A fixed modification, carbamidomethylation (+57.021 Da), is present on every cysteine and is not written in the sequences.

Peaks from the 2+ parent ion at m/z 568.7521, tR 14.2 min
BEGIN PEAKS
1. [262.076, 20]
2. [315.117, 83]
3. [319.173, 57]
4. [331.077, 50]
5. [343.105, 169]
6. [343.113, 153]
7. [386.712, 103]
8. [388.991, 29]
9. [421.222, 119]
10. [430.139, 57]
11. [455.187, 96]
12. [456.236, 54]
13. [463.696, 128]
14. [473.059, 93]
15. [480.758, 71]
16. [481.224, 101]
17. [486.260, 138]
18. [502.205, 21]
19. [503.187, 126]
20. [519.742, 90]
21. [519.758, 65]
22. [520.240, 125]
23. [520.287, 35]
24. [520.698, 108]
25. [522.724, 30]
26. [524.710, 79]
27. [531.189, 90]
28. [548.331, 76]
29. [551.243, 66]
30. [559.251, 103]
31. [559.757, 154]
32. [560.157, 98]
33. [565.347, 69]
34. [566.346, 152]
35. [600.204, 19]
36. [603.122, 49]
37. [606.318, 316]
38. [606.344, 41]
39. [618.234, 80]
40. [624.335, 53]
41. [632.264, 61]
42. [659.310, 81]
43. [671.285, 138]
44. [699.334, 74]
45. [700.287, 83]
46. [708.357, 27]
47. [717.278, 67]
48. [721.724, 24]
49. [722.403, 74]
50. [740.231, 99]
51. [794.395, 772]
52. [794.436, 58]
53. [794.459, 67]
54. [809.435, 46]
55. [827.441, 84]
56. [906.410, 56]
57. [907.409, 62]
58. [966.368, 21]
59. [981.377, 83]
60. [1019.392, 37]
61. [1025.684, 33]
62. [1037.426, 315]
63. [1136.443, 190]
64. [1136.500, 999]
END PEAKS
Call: VY(+79.97)STSVTGSR [confident]
PTMs: phosphorylation on Y2; Chemical formula: C44H74N13O20P; Theoretical neutral mass: 1135.4911 Da; Mass error: -1.2 ppm; Explained intensity: 45%; Bond coverage: 6 of 9; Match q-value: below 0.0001; Organism: Homo sapiens; Residues the ladder does not order: S5-V6, G8-R10
Peak identities: 1136.500 [prec], 794.395 [y8], 606.318 [y6], 1037.426 [y9], 343.105 [b2], 559.757 [prec-H2O^2+], 503.187 [a4], 531.189 [b4], 717.278 [b6], 519.758 [prec-H3PO4^2+], 430.139 [b3], 319.173 [y3], 600.204 [b5-H2O]

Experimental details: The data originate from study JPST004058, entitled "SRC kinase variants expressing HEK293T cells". The origin of the sample is Homo sapiens. Experimental condition: strain: HEK293T; material: cell lysate; extract: TiO2 phosphopeptide enrichment. The protein sample was treated with trypsin for digestion.